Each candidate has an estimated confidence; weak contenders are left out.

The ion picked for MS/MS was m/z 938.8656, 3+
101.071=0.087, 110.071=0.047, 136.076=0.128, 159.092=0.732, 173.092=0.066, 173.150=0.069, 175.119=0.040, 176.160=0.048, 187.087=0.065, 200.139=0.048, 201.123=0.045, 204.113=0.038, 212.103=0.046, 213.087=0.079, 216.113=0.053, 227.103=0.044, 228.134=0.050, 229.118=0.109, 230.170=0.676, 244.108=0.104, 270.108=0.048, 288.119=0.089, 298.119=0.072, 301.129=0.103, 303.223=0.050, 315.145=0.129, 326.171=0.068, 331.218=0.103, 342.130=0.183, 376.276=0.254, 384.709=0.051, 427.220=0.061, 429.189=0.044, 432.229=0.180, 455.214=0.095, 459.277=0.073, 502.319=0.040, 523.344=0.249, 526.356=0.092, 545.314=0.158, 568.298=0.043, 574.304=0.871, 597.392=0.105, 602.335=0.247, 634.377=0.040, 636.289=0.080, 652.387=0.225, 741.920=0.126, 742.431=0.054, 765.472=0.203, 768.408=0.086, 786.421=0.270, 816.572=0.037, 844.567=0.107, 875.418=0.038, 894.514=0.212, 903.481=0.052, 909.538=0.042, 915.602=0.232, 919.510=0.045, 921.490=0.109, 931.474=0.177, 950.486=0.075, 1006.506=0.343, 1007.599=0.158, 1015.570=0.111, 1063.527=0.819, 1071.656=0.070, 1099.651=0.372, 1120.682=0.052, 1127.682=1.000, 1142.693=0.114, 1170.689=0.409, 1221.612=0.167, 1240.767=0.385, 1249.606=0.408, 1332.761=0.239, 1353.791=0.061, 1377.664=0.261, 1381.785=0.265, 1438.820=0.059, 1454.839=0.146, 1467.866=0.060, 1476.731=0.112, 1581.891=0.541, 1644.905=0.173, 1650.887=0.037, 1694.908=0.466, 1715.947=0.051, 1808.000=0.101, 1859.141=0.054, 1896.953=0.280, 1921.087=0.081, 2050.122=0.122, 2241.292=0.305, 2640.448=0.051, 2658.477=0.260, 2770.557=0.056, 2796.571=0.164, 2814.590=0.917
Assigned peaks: y1 +K(+229.16) at 376.276, y2 +F at 523.344, y3 +E at 652.387, y4 +I at 765.472, y5 +E at 894.514, y6 +L at 1007.599, y7 +I at 1120.682, y9 +PD at 1332.761, y12 +PNT at 1644.905, y13 +A at 1715.947, y16 +PAK(+229.16) at 2241.292, b1 +(+229.16)-T at 331.218, b2 +Q at 459.277, b3 +D at 574.304, b6 +PAK(+229.16) at 1099.651, b7 +A at 1170.689, b8(2+) +P at 634.377, b9 +N at 1381.785, b10(2+) +T at 741.920, b12 +PD at 1694.908, b13 +I at 1808.000, b14 +L at 1921.087, b15 +E at 2050.122, a1 at 303.223, a6 at 1071.656, a7 at 1142.693, a9 at 1353.791, precursor at 2814.590, PDI internal at 326.171, TPDI internal at 427.220, PAK(+229.16) internal at 526.356, PDILE internal at 568.298, PAK(+229.16)A internal at 597.392, immonium Q at 101.071, tag ion at 230.170
ID: (+229.16)-TQDPAK(+229.16)APNTPDILEIEFK(+229.16)
Confidence: 0.99
Modified residues: a TMT 6/10/11-plex tag on the N-terminus, a TMT 6/10/11-plex tag on K6 and a TMT 6/10/11-plex tag on K19
Precursor mass error: -1.2 ppm
Explained intensity: 43%
Bonds covered: 15 of 18
Protein match: Argininosuccinate synthase (ASS1, P00966)
Protein positions: 210-228
Measured neutral mass: 2813.575 Da
Order taken from the database: P4-K6, P11-D12

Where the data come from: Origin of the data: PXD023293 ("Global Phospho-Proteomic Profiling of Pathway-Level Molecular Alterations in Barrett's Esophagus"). Source species: Homo sapiens. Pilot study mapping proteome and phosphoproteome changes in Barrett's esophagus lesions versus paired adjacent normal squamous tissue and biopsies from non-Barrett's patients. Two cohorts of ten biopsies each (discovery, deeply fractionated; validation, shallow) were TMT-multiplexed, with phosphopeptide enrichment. Protein digestion was performed with trypsin. Data acquired on Q Exactive HF-X. Where isotope peaks gave a fragment's charge, it was converted to its singly charged m/z.